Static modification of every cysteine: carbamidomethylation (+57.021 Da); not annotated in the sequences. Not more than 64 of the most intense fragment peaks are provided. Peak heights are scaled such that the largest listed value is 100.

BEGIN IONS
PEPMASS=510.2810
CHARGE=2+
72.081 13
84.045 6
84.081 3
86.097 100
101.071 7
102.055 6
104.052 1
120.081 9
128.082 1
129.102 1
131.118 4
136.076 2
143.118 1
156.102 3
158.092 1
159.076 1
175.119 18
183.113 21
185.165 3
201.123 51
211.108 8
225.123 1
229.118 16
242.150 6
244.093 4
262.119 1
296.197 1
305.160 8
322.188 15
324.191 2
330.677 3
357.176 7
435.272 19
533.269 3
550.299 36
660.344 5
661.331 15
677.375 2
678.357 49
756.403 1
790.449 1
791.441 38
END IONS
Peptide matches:
  EVIQN(+0.98)IFR 99%
Monoisotopic mass: 1018.5447 Da; Precursor error: +2.6 ppm; Share of listed intensity explained: 89%; Cleavages seen: 6 of 7
Matched peaks: [(72.081, "imm(V)"), (84.045, "imm(E-H2O)"), (86.097, "imm(L/I)"), (101.071, "imm(Q)"), (102.055, "a1"), (120.081, "imm(F)"), (158.092, "y1-NH3"), (175.119, "y1"), (201.123, "a2"), (211.108, "b2-H2O"), (229.118, "b2"), (242.150, "int(IQ)"), (244.093, "int(QN(+0.98))"), (305.160, "y2-NH3"), (322.188, "y2"), (324.191, "b3-H2O"), (357.176, "int(IQN(+0.98))"), (435.272, "y3"), (533.269, "y4-NH3"), (550.299, "y4"), (661.331, "y5-NH3"), (678.357, "y5"), (791.441, "y6")]

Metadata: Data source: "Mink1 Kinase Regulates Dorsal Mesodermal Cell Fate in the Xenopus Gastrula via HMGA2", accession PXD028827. In terms of species, the sample is from Xenopus tropicalis. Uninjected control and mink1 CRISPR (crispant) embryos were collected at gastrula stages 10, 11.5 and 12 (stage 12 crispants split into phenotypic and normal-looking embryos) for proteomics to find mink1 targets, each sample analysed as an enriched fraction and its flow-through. The sample: material: whole embryo lysate, soluble fraction; genotype: mink1 crispant; treatment: Cas9 with mink1 sgRNA injection; time: stage 12. Data acquired on LTQ Orbitrap Elite.